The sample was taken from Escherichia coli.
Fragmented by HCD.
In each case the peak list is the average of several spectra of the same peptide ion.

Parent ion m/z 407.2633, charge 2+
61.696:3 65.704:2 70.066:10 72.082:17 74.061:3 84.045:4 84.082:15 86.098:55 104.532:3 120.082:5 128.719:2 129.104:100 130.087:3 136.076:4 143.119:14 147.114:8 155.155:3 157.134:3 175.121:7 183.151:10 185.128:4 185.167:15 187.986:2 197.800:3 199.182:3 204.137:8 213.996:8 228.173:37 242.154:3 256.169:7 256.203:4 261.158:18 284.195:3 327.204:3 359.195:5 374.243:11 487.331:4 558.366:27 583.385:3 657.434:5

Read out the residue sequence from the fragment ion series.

The precursor at m/z 407.2633, charge 2+, has a neutral mass of 812.512 Da.

y series, reading in from the C-terminus, initial value water plus a proton (19.018):
y1 147.114: +128.096 = K
y2 204.137: +57.023 = G
y3 261.158: +57.021 = G
y4 374.243: +113.085 = L/I
y5 487.331: +113.088 = L/I
y6 558.366: +71.035 = A
y7 657.434: +99.068 = V
MH+ exceeds the last y ion by 156.09, corresponding to possibly R, or G + V (order not shown)

The b series goes from the N-terminus, and its starting value is a proton (1.007):
b2 256.169: +255.162 = possibly R + V (order not shown)
b3 327.204: +71.035 = A

These steps get as far as <gap 156.09>VALLGGK, leaving the gaps open. L is written for L/I.

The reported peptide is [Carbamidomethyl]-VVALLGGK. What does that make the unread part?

- [Carbamidomethyl]-V: calculated 156.090, observed 156.09
The whole peptide comes to 812.512 Da, against 812.512 measured.

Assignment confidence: 99%
Fragment annotation:
y1 +K	147.114
y2 +G	204.137
y3 +G	261.158
y4 +L	374.243
y5 +L	487.331
y6 +A	558.366
y7 +V	657.434
b2 +[Carbamidomethyl]-VV	256.169
b3 +A	327.204
y1-NH3	130.087
a1	129.104
a2	228.173
AL-CO internal	157.134
AL internal	185.128
VAL internal	284.195
immonium V	72.082
immonium K-NH3	84.082
immonium L/I	86.098